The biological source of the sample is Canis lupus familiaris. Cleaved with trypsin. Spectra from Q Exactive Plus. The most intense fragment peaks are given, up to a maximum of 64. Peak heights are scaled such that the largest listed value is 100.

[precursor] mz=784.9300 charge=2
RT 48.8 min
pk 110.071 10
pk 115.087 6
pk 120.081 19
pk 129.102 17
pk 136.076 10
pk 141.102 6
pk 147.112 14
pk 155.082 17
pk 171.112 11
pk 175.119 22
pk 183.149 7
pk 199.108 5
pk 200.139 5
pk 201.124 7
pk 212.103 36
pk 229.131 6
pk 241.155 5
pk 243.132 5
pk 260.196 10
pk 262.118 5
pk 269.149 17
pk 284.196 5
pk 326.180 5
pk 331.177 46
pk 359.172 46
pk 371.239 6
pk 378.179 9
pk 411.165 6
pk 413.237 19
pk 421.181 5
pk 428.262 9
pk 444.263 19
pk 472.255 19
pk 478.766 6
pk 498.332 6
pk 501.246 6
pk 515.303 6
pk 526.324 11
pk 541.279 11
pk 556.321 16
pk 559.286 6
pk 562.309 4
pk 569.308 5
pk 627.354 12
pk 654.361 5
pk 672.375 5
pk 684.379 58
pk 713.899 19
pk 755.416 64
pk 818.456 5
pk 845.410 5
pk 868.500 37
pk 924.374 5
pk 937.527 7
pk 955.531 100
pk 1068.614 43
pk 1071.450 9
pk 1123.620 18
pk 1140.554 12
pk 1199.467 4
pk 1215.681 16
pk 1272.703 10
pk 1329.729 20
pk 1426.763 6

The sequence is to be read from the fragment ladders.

At charge 2+, a precursor m/z of 784.9300 gives a neutral mass of 1567.845 Da.

y fragments, read from the C-terminus, starting with one water and one proton (19.018):
y1 175.119: +156.101 = R
y3 371.239: +196.120 = a gap that may be P + V (this step gives no order)
y4 428.262: +57.023 = G
y ion 556.321: +128.059 = a gap that may be Q, or A + G (this step gives no order)
y ion 627.354: +71.033 = A
y ion 684.379: +57.025 = G
y ion 755.416: +71.037 = A
y ion 868.500: +113.084 = L/I
y ion 955.531: +87.031 = S
y ion 1068.614: +113.083 = L/I
y ion 1215.681: +147.067 = F
y ion 1272.703: +57.022 = G
y ion 1329.729: +57.026 = G
Gap from the last y ion to MH+: 239.12 = unidentified residues

These steps get as far as [239.12]GGFLSLAGA[128.059]G[196.120]R, leaving the gaps open. Leu and Ile weigh the same, so both are written L.

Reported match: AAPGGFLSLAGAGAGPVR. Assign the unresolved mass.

Gap 239.12 -> AAP (239.127)
Gap 128.059 -> GA (128.059)
Gap 196.120 -> PV (196.121)
The whole peptide comes to 1567.847 Da, against 1567.845 measured.

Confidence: very strong, 99%
Assignments: 175.12 -> y1; 371.24 -> y3; 428.26 -> y4; 556.32 -> y6; 627.35 -> y7; 684.38 -> y8; 755.42 -> y9; 868.50 -> y10; 955.53 -> y11; 1068.61 -> y12; 1215.68 -> y13; 1272.70 -> y14; 1329.73 -> y15; 713.90 -> y16 2+; 501.25 -> b6; 937.53 -> y11-H2O; 115.09 -> a2; 155.08 -> internal-PG; 201.12 -> internal-LS; 212.10 -> internal-PGG; 262.12 -> internal-GGF; 359.17 -> internal-PGGF; 472.26 -> internal-PGGFL; 559.29 -> internal-PGGFLS; 120.08 -> F immonium